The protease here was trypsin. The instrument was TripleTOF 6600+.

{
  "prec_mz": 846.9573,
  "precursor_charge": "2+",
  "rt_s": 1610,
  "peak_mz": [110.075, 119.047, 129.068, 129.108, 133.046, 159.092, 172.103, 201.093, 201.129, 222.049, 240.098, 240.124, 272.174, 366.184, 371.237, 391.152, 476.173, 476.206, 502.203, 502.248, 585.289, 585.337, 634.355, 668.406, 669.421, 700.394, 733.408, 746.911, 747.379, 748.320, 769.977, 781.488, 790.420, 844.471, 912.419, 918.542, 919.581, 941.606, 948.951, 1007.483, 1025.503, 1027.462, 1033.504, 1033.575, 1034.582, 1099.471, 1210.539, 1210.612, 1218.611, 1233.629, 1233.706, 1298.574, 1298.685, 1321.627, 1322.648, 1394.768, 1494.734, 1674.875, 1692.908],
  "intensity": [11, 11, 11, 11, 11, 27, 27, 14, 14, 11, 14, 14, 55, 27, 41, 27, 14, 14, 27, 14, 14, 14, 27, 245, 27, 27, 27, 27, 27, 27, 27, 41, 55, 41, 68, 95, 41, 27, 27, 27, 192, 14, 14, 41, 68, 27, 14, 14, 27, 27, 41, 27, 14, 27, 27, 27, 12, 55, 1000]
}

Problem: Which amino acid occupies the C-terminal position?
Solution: Arginine (R).

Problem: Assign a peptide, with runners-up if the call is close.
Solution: {"LSVC(cam)SIDHLPSLVPR": "99%"}

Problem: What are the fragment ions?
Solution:
  1692.908 prec
  668.406 y6
  1025.503 b9
  918.542 y8
  912.419 b8
  272.174 y2
  790.420 y14++
  371.237 y3
  781.488 y7
  1033.575 y9
  1233.706 y11
  746.911 y13++
  1007.483 b9-H2O

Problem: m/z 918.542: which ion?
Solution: The peak at m/z 918.542 belongs to y8, i.e. the last 8 residues (HLPSLVPR), charge 1+.

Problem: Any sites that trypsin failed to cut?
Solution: Missed sites: 0.

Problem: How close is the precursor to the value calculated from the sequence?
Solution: With a calculated m/z of 846.9587, the error comes to -1.7 ppm.

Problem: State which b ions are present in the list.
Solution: b8 and b9.